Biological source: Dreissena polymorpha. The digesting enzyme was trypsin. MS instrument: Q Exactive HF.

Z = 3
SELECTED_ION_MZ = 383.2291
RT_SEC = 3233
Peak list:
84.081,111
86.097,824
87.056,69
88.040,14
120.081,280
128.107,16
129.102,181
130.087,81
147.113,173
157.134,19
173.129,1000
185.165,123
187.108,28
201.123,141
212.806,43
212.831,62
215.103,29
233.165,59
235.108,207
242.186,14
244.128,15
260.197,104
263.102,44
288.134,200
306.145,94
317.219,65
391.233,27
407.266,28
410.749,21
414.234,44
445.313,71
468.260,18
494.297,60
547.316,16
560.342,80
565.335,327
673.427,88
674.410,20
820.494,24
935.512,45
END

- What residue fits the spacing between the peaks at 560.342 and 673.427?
  Measured gap 113.085 versus residue mass 113.084: a match to leucine or isoleucine (L/I).

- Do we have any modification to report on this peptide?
  Negative.

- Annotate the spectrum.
  imm L/I at 86.097, imm F at 120.081, internal DF-28 at 235.108, y1-18 at 129.102, y1 at 147.113, a2 at 185.165, imm K-17 at 84.081, y2 at 260.197, y6 at 673.427, y1-17 at 130.087, y5 at 560.342, y4 at 445.313, y3 at 317.219, y8 at 935.512, internal LDKG at 414.234, internal DF at 263.102, internal VD at 215.103, internal VD-28 at 187.108, y7 at 820.494, y7^2 at 410.749, y8^2 at 468.260, internal DK at 244.128, imm D at 88.040, y2-18 at 242.186

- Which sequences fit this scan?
  IVDFLDKGIK 99%